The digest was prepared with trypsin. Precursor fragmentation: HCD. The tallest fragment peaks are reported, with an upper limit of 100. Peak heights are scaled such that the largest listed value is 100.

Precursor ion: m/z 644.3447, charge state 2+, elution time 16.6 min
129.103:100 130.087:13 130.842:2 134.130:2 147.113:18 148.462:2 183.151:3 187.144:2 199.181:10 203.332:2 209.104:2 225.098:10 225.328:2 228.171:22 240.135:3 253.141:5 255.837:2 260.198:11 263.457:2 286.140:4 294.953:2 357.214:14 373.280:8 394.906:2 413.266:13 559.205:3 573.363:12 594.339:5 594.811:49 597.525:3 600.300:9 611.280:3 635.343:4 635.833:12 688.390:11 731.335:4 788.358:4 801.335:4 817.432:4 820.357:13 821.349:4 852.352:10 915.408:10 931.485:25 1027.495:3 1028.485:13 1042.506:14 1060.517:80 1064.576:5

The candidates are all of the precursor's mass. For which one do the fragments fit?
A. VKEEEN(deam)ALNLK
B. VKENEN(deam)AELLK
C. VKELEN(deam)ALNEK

Candidate B: VKENEN(deam)AELLK. Ion matches (b and y): 8 for A, 13 for B and 6 for C.

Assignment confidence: high
Fragment matches:
147.113: y1
260.198: y2
373.280: y3
573.363: y5
688.390: y6
817.432: y7
1060.517: y9
594.811: y10(2+)
228.171: b2
357.214: b3
600.300: b5
915.408: b8
1028.485: b9
129.103: y1-18
130.087: y1-17
1042.506: y9-18
635.343: p-18(2+)
635.833: p-17(2+)